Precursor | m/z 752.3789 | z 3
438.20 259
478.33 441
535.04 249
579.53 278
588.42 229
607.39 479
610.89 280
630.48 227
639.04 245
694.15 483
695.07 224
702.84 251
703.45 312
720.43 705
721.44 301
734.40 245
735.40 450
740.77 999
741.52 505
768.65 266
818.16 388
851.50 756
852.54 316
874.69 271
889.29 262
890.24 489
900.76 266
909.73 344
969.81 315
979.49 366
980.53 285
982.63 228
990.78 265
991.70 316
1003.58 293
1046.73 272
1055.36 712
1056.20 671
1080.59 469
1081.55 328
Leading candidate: C(+57.02)NYAGKPVITATQMLESMIK
Match probability: 99%
PTMs: carbamidomethylation on C1
Elemental formula: C97H163N25O30S3
Calculated monoisotopic mass: 2254.1160 Da
Mass error: -0.5 ppm
Intensity explained: 52%
Backbone bonds with an ion: 9 of 19
Protein: Pyruvate kinase (CHLRE_12g533550v5, A8IVR6)
Protein positions: 285-304
Order not shown by the fragments: C1-Y3, A4-I9, T10-A11, S17-I19
Annotated peaks: y4+ = 478.33, y5+ = 607.39, y6+ = 720.43, y7+ = 851.50, y8+ = 979.49, y9+ = 1080.59, y17++ = 909.73, b3+ = 438.20, b9+ = 1003.58, b11++ = 588.42, b12++ = 639.04, b13++ = 702.84, b14++ = 768.65, b16++ = 889.29, b19++ = 1055.36, y17-H2O++ = 900.76, b11-H2O++ = 579.53, y6+ isotope = 721.44, y7+ isotope = 852.54, y8+ isotope = 980.53, y9+ isotope = 1081.55

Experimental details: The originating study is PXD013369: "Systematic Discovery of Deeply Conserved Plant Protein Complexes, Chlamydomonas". Species sampled: Chlamydomonas reinhardtii. For digestion, trypsin was used. The data were collected using CID fragmentation. Fragments were measured at unit resolution, so match them within 0.5 m/z.